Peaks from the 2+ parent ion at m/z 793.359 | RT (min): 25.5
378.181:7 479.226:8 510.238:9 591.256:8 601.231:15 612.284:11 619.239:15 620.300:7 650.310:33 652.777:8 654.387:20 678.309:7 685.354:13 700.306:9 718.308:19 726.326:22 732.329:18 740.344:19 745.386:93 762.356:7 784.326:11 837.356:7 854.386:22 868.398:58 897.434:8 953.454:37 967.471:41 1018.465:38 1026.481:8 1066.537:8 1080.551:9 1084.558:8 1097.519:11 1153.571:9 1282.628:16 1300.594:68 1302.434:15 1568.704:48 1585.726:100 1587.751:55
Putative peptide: ETDC[Carbamidomethyl]LVQNFTGC[Propionamide]K
Conf.: medium
Precursor neutral mass: 1584.703 Da
Assigned peaks: y3 at 378.18, y4 at 479.23, y6 at 740.34, y7 at 868.40, y8 at 967.47, y9 at 1080.55, y11++ at 678.31, b5 at 619.24, b6 at 718.31, y10-NH3++ at 612.28, b5-H2O at 601.23

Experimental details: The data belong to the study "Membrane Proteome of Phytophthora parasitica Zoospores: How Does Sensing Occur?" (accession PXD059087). The origin of the sample is Phytophthora nicotianae. The digestion used trypsin. Analysis was carried out on timsTOF Pro.